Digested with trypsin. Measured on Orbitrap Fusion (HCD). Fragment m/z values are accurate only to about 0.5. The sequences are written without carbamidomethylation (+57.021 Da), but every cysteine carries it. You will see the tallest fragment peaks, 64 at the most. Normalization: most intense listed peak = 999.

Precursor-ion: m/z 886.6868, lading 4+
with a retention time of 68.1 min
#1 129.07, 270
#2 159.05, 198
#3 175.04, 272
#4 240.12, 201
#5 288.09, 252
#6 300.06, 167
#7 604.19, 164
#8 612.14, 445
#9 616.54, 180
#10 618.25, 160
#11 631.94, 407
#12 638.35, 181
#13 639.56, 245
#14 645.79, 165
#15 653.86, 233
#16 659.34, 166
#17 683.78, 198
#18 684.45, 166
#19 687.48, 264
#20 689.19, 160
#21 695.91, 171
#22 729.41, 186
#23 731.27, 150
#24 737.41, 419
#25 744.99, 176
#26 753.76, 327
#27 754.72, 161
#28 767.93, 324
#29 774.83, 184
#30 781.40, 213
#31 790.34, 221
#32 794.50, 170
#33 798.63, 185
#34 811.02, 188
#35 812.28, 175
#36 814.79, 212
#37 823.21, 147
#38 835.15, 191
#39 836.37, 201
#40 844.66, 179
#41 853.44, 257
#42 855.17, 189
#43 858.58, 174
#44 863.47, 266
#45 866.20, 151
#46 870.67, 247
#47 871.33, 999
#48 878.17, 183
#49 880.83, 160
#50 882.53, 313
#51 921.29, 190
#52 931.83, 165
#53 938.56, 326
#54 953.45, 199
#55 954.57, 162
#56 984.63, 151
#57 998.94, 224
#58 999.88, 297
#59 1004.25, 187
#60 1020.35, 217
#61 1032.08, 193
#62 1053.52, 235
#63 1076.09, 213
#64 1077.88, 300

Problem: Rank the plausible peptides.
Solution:
1) SAEVYHYM(ox)THAAQYGLSVEKPSFSLDKVVDR (confidence 99%)

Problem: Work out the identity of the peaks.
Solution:
  159.05 b2
  175.04 y1
  288.09 b3
  616.54 y5
  618.25 b10^2
  631.94 y11^2
  653.86 b11^2
  695.91 y12^2
  731.27 y6
  753.76 b13^2
  844.66 y7 or y15-18^2
  853.44 y15^2
  863.47 b15^2
  882.53 prec-18^4
  938.56 y17^2
  1020.35 y18^2

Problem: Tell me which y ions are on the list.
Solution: y1, y5, y6, y11, y12, y15, y17 and y18.

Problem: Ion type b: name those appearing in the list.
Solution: b2, b3, b10, b11, b13 and b15.

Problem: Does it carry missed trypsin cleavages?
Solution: The sequence shows 1: after K27.

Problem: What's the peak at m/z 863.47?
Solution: At m/z 863.47: b15^2, corresponding to the first 15 residues (SAEVYHYMTHAAQYG), charge 2+.